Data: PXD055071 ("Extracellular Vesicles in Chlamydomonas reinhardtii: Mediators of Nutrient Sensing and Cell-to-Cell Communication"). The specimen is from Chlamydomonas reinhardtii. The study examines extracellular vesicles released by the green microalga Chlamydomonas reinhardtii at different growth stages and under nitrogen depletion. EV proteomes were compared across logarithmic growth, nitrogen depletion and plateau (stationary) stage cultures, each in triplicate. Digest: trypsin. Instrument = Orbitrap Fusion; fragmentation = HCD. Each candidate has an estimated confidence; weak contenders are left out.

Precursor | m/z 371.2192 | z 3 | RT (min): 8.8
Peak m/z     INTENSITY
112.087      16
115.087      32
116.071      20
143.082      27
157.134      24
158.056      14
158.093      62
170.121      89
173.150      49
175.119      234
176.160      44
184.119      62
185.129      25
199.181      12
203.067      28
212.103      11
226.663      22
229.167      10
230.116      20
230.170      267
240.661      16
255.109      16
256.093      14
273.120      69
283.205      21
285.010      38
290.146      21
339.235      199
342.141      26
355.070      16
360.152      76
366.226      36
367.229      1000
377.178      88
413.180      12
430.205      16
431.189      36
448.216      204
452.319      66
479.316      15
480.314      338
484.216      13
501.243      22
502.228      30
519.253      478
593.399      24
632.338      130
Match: [+229.1629]-HILAASDR - 0.99
Modifications: a TMT 6/10/11-plex tag on the N-terminus
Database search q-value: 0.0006
From protein: Peptidase M11 gametolysin domain-containing protein (CHLRE_14g625850v5, A0A2K3CYA7)
Residues: 47-54
Organism: Chlamydomonas reinhardtii
Observed mass: 1110.636 Da
Peak assignments: [(367.229, "b(1)"), (519.253, "y(5)"), (480.314, "b(2)"), (230.170, "cleaved tag"), (175.119, "y(1)"), (448.216, "y(4)"), (339.235, "a(1)"), (632.338, "y(6)"), (377.178, "y(3)"), (360.152, "y(3)-NH3"), (273.120, "y(2)-NH3"), (452.319, "a(2)"), (184.119, "b(1)++"), (158.093, "y(1)-NH3"), (431.189, "y(4)-NH3"), (115.087, "internal-AA-CO"), (502.228, "y(5)-NH3"), (203.067, "internal-SD"), (143.082, "internal-AA"), (185.129, "internal-LA"), (593.399, "b(3)"), (157.134, "internal-LA-CO"), (501.243, "y(5)-H2O"), (290.146, "y(2)"), (230.116, "internal-AAS"), (112.087, "imm R-NH3"), (240.661, "b(2)++"), (430.205, "y(4)-H2O"), (212.103, "internal-AAS-H2O")]